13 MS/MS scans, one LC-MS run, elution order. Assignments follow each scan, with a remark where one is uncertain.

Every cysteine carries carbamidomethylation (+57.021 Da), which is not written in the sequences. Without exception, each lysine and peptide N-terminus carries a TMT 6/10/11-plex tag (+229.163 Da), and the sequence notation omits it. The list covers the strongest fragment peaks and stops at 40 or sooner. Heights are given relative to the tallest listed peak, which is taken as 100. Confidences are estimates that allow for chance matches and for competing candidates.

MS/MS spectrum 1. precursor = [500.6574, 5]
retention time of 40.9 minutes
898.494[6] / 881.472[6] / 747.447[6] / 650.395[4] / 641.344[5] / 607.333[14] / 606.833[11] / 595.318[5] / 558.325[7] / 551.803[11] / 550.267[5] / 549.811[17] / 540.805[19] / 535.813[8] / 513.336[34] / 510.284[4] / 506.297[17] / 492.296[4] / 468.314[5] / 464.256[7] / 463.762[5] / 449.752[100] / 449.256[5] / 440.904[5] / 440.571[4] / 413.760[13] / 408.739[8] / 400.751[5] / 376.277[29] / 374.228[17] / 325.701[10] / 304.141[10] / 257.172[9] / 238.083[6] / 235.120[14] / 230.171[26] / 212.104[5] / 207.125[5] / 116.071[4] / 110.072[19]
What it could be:
* VRPNSDLSNSTGQS[Phospho]PHHK 85%
* VRPNSDLSNS[Phospho]TGQSPHHK 10%
* VRPNSDLSNST[Phospho]GQSPHHK 5%
Annotation for the leading candidate:
- 110.072: Imm-H
- 207.125: internal-PH-CO
- 212.104: internal-PN
- 230.171: intact tag
- 235.120: internal-PH
- 257.172: y2²⁺
- 325.701: y3²⁺
- 374.228: y4²⁺
- 376.277: y1
- 408.739: y5-H3PO4²⁺
- 449.752: b6²⁺
- 468.314: b2-NH3
- 506.297: b7²⁺
- 513.336: y2
- 540.805: b8-H2O²⁺
- 549.811: b8²⁺
- 550.267: y7²⁺
- 551.803: y8-H3PO4²⁺
- 595.318: y9-H3PO4²⁺
- 606.833: b9²⁺
- 607.333: b9²⁺+i
- 641.344: b10-H2O²⁺
- 650.395: y3
- 747.447: y4
- 881.472: b6-NH3
- 898.494: b6

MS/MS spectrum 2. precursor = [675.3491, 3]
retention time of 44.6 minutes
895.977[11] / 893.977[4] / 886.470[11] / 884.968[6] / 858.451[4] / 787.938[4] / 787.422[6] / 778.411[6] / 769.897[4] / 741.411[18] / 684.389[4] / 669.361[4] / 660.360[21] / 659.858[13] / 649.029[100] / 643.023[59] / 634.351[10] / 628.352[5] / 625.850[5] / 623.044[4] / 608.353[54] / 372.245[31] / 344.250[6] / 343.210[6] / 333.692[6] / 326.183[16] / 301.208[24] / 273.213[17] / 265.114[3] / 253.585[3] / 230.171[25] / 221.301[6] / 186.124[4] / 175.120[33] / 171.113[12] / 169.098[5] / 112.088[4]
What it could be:
* AAPGTGGPTPGRS[Phospho]PPAPAR 85%
Annotation:
- 112.088: Imm-R-NH3
- 175.120: y1
- 230.171: intact tag
- 273.213: a1
- 301.208: b1
- 326.183: y3-NH3
- 343.210: y3
- 344.250: a2
- 372.245: b2
- 608.353: y6
- 659.858: b13-H3PO4²⁺
- 684.389: b6
- 741.411: b7

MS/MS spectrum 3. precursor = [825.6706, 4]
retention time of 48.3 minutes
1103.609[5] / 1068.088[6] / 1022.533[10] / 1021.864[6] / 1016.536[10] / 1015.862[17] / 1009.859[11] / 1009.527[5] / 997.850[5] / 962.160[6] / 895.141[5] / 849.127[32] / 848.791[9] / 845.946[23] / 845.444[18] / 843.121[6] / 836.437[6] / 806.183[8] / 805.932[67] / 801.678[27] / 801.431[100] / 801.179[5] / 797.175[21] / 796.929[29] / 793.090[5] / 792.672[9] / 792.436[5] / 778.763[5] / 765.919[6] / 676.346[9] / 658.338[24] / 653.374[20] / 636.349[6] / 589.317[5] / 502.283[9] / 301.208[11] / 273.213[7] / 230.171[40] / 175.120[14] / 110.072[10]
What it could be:
* ASGGSSPNQAS[Phospho]KPSASLSSHNRPPVQGR 20%
* ASGGSS[Phospho]PNQASKPSASLSSHNRPPVQGR 20%
* ASGGSSPNQASKPSASLS[Phospho]SHNRPPVQGR 15%
* ASGGSSPNQASKPS[Phospho]ASLSSHNRPPVQGR 15%
Annotation for the leading candidate:
- 110.072: Imm-H
- 175.120: y1
- 230.171: intact tag
- 273.213: a1
- 301.208: b1
- 502.283: b4
- 589.317: b5
- 636.349: y6-NH3
- 653.374: y6
- 658.338: b6-H2O
- 676.346: b6
- 801.179: parent-H3PO4⁴⁺
- 836.437: y16-H2O²⁺
- 845.444: y16²⁺
- 845.946: y16²⁺+i

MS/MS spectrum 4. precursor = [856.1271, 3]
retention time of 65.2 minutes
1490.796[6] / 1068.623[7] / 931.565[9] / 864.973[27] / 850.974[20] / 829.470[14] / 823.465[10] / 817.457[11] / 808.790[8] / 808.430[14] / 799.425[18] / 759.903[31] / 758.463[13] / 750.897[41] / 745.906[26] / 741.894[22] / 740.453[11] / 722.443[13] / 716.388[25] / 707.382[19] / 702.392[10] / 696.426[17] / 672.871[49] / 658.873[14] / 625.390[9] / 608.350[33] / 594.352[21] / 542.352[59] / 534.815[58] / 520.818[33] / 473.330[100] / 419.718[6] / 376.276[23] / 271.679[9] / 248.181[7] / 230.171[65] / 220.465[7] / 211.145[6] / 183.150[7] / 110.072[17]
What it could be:
* TEKNHFESSPLPTS[Phospho]PK 98%
Annotation:
- 110.072: Imm-H
- 183.150: internal-PL-CO
- 211.145: internal-PL
- 230.171: intact tag
- 271.679: y3-H3PO4²⁺
- 376.276: y1
- 419.718: y5²⁺
- 473.330: y2
- 534.815: b5²⁺
- 542.352: y3-H3PO4
- 608.350: b6²⁺
- 672.871: b7²⁺
- 707.382: b8-H2O²⁺
- 716.388: b8²⁺
- 740.453: y5-H3PO4
- 750.897: b9-H2O²⁺
- 759.903: b9²⁺
- 799.425: b10-H2O²⁺
- 808.430: b10²⁺
- 823.465: parent-H3PO4³⁺
- 864.973: b11²⁺
- 931.565: b4
- 1068.623: b5

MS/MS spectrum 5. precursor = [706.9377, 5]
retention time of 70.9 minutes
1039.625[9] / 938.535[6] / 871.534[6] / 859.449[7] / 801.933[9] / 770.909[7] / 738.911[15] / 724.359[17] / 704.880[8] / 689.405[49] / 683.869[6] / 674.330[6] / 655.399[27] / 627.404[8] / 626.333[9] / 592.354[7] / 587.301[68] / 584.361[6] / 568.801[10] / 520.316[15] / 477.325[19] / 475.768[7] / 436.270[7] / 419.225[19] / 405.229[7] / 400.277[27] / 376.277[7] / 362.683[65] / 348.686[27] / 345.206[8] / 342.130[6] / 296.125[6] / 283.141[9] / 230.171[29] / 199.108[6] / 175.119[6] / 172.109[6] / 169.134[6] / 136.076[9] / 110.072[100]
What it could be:
* NGADHLLADAY[Phospho]SGHDGSPEM[Oxidation]QPAPQNKR 40%
* NGADHLLADAYSGHDGS[Phospho]PEM[Oxidation]QPAPQNKR 35%
* NGADHLLADAYS[Phospho]GHDGSPEM[Oxidation]QPAPQNKR 15%
Annotation for the leading candidate:
- 110.072: Imm-H
- 136.076: Imm-Y
- 175.119: y1
- 230.171: intact tag
- 362.683: b5²⁺
- 419.225: b6²⁺
- 436.270: y5²⁺
- 475.768: b7²⁺
- 520.316: y7²⁺
- 568.801: b9²⁺
- 587.301: b4
- 724.359: b5
- 738.911: y11-CH4SO²⁺
- 770.909: y11²⁺
- 871.534: y5
- 1039.625: y7

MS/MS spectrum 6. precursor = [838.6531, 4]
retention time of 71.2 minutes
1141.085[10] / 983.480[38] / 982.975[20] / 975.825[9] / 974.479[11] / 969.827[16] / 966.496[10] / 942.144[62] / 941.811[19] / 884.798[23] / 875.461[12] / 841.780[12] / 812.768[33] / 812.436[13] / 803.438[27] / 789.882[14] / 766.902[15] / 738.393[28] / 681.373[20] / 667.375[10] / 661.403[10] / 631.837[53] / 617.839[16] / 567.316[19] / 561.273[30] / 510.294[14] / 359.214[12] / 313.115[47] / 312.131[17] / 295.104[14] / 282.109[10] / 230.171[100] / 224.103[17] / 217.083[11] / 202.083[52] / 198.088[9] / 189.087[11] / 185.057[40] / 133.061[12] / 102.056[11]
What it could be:
* ESDTKNEVNGTSEDIKSEGDTQS[Phospho]N 80%
* ESDTKNEVNGTSEDIKSEGDT[Phospho]QSN 10%
* ESDTKNEVNGTSEDIKS[Phospho]EGDTQSN 5%
Annotation for the leading candidate:
- 102.056: Imm-E
- 133.061: y1
- 202.083: y2-H3PO4
- 230.171: intact tag
- 359.214: b1
- 510.294: b5²⁺
- 561.273: b3
- 567.316: b6²⁺
- 631.837: b7²⁺
- 681.373: b8²⁺
- 738.393: b9²⁺
- 766.902: b10²⁺
- 812.436: b16³⁺
- 812.768: b16³⁺+i
- 941.811: b20³⁺
- 982.975: b14²⁺
- 983.480: b14²⁺+i

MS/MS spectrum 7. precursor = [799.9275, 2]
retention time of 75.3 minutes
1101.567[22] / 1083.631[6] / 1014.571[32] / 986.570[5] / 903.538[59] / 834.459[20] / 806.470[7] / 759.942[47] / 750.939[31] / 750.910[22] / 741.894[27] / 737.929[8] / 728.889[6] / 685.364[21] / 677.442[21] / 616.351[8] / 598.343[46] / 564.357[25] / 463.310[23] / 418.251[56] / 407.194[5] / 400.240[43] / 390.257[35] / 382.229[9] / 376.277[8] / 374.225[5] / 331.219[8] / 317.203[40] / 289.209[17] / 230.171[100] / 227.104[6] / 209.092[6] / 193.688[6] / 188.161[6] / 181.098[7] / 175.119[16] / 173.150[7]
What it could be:
* STPT[Phospho]PELTSK 99%
Annotation:
- 209.092: internal-PE-H2O
- 227.104: internal-PE
- 230.171: intact tag
- 289.209: a1
- 317.203: b1
- 376.277: y1
- 390.257: a2
- 400.240: b2-H2O
- 418.251: b2
- 463.310: y2
- 564.357: y3
- 598.343: b4-H3PO4
- 677.442: y4
- 750.939: parent-H3PO4²⁺
- 903.538: y6
- 986.570: y7-H3PO4
- 1083.631: y8-H3PO4

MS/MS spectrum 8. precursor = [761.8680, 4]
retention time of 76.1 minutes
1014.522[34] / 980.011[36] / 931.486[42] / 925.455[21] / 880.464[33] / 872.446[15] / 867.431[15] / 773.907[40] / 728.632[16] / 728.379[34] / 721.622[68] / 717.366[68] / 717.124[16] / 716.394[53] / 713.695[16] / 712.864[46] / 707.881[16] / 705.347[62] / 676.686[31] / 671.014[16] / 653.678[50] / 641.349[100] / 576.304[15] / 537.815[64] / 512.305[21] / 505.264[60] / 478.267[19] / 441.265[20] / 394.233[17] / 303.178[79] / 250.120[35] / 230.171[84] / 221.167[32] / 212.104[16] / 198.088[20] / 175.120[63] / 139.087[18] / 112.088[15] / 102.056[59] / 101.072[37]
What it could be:
* M[Oxidation]QAESQS[Phospho]PTNVDLEDKEREQR 60%
* M[Oxidation]QAES[Phospho]QSPTNVDLEDKEREQR 25%
* M[Oxidation]QAESQSPT[Phospho]NVDLEDKEREQR 10%
Annotation for the leading candidate:
- 101.072: Imm-Q
- 102.056: Imm-E
- 112.088: Imm-R-NH3
- 175.120: y1
- 230.171: intact tag
- 303.178: y2
- 441.265: b2-CH4SO
- 505.264: b2
- 512.305: b3-CH4SO
- 537.815: y6²⁺
- 576.304: b3
- 641.349: b4-CH4SO
- 705.347: b4
- 707.881: y9-NH3²⁺
- 716.394: y9²⁺
- 717.366: y5
- 728.379: b5-CH4SO
- 773.907: y10²⁺
- 880.464: y12²⁺

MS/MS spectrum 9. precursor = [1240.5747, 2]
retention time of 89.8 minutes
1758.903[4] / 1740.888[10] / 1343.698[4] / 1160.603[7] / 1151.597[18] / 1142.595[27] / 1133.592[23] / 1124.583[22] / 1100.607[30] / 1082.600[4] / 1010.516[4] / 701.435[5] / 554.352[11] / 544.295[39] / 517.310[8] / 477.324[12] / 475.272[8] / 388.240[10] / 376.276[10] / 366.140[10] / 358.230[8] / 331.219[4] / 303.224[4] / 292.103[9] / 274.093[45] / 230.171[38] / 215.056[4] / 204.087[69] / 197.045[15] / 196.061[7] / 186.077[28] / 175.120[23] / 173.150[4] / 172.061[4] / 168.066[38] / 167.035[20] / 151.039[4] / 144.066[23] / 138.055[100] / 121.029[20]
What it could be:
* TGSS[Phospho]PNSVSSS[Phospho]PTNSAITQLR 70%
* TGSS[Phospho]PNSVS[Phospho]SSPTNSAITQLR 10%
* TGSS[Phospho]PNSVSS[Phospho]SPTNSAITQLR 5%
Annotation for the leading candidate:
- 175.120: y1
- 230.171: intact tag
- 303.224: a1
- 331.219: b1
- 388.240: b2
- 475.272: b3
- 517.310: y4
- 544.295: b4-H3PO4
- 701.435: y6
- 1082.600: y10-H2O
- 1100.607: y10
- 1343.698: y13-H3PO4
- 1740.888: y17-H3PO4

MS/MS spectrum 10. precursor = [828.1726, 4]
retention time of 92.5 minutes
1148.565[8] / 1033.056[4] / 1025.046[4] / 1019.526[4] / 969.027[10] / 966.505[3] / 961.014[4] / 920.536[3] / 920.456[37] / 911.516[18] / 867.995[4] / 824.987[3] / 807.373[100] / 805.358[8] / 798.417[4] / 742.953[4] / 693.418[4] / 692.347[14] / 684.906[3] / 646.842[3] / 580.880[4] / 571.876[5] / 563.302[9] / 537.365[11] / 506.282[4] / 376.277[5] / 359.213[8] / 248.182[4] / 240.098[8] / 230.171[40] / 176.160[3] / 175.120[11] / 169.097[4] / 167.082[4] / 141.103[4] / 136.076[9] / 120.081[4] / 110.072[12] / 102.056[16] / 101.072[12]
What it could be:
* EFGEDLVEQNSSYVQDS[Phospho]PSKKR 98%
Annotation:
- 101.072: Imm-Q
- 102.056: Imm-E
- 120.081: Imm-F
- 136.076: Imm-Y
- 175.120: y1
- 230.171: intact tag
- 359.213: b1
- 506.282: b2
- 537.365: y5²⁺
- 563.302: b3
- 571.876: y6-H3PO4²⁺
- 692.347: b4
- 693.418: y8-H3PO4²⁺
- 742.953: y9-H3PO4²⁺
- 807.373: b5
- 867.995: y11-H3PO4²⁺
- 911.516: y12-H3PO4²⁺
- 920.456: b6
- 1019.526: b7
- 1148.565: b8

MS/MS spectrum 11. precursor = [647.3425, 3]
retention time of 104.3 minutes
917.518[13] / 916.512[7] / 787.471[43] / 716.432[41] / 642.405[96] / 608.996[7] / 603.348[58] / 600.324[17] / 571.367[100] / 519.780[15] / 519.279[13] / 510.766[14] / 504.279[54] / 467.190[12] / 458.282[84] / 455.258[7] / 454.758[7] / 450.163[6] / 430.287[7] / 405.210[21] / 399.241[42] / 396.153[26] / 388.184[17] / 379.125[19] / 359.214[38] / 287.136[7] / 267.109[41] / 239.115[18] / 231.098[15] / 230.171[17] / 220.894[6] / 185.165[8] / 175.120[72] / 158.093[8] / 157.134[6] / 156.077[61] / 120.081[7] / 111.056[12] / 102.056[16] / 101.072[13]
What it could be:
* EVLASS[Phospho]QEALVVTER 55%
* EVLAS[Phospho]SQEALVVTER 45%
Annotation for the leading candidate:
- 101.072: Imm-Q
- 102.056: Imm-E
- 158.093: y1-NH3
- 175.120: y1
- 230.171: intact tag
- 231.098: internal-TE
- 287.136: y2-NH3
- 359.214: b1
- 388.184: y3-NH3
- 405.210: y3
- 430.287: a2
- 458.282: b2
- 504.279: y4
- 571.367: b3
- 603.348: y5
- 642.405: b4
- 716.432: y6
- 787.471: y7
- 916.512: y8

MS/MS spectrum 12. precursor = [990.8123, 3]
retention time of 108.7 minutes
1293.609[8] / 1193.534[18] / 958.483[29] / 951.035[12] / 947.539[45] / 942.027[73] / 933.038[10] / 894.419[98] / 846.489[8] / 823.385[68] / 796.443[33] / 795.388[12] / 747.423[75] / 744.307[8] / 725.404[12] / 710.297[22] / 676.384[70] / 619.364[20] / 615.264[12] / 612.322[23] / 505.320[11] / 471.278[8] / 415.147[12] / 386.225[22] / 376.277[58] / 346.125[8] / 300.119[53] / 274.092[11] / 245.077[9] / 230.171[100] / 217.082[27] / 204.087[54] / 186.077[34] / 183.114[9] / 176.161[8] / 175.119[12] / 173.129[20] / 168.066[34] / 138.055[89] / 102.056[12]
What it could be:
* SS[Phospho]PEIAPSDVTDESEAVTVAGNEK 90%
* S[Phospho]SPEIAPSDVTDESEAVTVAGNEK 10%
Annotation for the leading candidate:
- 102.056: Imm-E
- 217.082: internal-TD
- 230.171: intact tag
- 245.077: internal-DE
- 300.119: internal-PSD
- 346.125: internal-TDE
- 376.277: y1
- 386.225: b2-H3PO4
- 505.320: y2
- 612.322: b4-H3PO4
- 615.264: internal-PSDVTD
- 619.364: y3
- 676.384: y4
- 710.297: b4
- 725.404: b5-H3PO4
- 747.423: y5
- 795.388: a5
- 796.443: b6-H3PO4
- 823.385: b5
- 846.489: y6
- 894.419: b6
- 947.539: y7
- 1193.534: b9

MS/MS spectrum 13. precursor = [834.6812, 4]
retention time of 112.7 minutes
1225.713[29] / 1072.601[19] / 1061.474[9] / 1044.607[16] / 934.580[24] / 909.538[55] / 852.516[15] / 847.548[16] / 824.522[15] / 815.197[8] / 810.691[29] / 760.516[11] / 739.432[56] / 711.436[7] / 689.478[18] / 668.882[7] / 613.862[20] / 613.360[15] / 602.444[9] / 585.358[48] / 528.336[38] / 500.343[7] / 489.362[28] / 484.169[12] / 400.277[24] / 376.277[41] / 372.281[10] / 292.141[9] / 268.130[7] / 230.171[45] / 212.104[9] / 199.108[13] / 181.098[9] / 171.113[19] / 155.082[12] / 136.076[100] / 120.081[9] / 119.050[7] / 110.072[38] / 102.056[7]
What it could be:
* GLQGPGLGYPTS[Phospho]STEDLQPGHSSASLIK 30%
* GLQGPGLGYPTSS[Phospho]TEDLQPGHSSASLIK 30%
* GLQGPGLGYPT[Phospho]SSTEDLQPGHSSASLIK 20%
* GLQGPGLGYPTSST[Phospho]EDLQPGHSSASLIK 20%
Annotation for the leading candidate:
- 102.056: Imm-E
- 110.072: Imm-H
- 136.076: Imm-Y
- 155.082: internal-GP
- 171.113: internal-GL
- 181.098: internal-PT-H2O
- 199.108: internal-PT
- 212.104: internal-GPG
- 230.171: intact tag
- 292.141: internal-PGH
- 372.281: a2
- 376.277: y1
- 400.277: b2
- 489.362: y2
- 500.343: a3
- 528.336: b3
- 585.358: b4
- 602.444: y3
- 613.360: y10²⁺
- 613.862: y10²⁺+i
- 668.882: y11-NH3²⁺
- 689.478: y4
- 711.436: a6
- 739.432: b6
- 760.516: y5
- 824.522: a7
- 847.548: y6
- 852.516: b7
- 909.538: b8
- 934.580: y7
- 1044.607: a9
- 1072.601: b9
- 1225.713: y10

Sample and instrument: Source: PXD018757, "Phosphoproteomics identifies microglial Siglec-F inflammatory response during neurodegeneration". The origin of the sample is Mus musculus. The sample: method: TMT labelled, phosphopeptide enrichment, LC-MS/MS. Digestion protease: trypsin. Spectra were acquired by HCD fragmentation.